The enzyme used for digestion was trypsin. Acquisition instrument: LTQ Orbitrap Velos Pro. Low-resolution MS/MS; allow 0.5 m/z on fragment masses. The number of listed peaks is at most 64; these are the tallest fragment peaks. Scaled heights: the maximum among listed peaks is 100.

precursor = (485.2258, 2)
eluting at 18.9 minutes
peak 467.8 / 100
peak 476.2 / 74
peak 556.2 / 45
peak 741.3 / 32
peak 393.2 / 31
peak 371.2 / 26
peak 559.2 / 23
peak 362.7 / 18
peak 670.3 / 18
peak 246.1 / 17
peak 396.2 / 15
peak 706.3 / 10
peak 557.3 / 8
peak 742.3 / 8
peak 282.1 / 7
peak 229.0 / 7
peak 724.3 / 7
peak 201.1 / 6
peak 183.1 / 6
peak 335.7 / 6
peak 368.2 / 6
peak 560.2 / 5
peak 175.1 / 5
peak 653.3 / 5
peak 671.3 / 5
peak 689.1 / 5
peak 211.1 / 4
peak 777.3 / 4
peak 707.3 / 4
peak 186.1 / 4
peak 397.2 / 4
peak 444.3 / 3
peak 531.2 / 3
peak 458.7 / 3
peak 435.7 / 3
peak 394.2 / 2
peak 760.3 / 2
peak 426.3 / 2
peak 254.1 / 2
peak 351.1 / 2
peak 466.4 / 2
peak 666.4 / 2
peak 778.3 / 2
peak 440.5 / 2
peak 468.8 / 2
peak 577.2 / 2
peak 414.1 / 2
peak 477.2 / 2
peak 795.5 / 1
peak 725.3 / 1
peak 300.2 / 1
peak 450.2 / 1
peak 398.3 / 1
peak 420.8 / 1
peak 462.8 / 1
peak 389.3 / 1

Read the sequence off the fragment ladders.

Taking the precursor at m/z 485.2258 with its charge of 2+, we get a neutral mass of 968.437 Da.

y series from the C-terminal end, starting value H2O + H+ (19.018):
y1 175.1: +156.1 = R
y2 246.1: +71.0 = A
y3 393.2: +147.1 = maybe F, or M(+15.99)
y4 556.2: +163.0 = Y
y5 670.3: +114.1 = N
y6 741.3: +71.0 = A
Delta mass, final y ion to intact peptide (MH+): 228.1 = perhaps D + L/I, or E + V, or M + P, or N + N (order unknown)

That gives <228.1>ANY<147.1>AR; these steps do not settle the rest.

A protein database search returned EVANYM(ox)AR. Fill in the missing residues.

228.1 Da is EV, whose residues add up to 228.111.
147.1 Da is M(ox), whose residues add up to 147.035.
Whole peptide: calculated 968.439 Da, measured 968.437.

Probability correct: 99%
Matched peaks: 175.1 (y1); 246.1 (y2); 393.2 (y3); 556.2 (y4); 670.3 (y5); 335.7 (y5^2+); 741.3 (y6); 371.2 (y6^2+); 653.3 (y5-NH3); 211.1 (b2-H2O); 282.1 (b3-H2O); 396.2 (b4-H2O); 559.2 (b5-H2O); 706.3 (b6-H2O); 777.3 (b7-H2O); 201.1 (a2); 476.2 (prec-H2O^2+); 394.2 (y3 iso1); 557.3 (y4 iso1); 671.3 (y5 iso1); 742.3 (y6 iso1)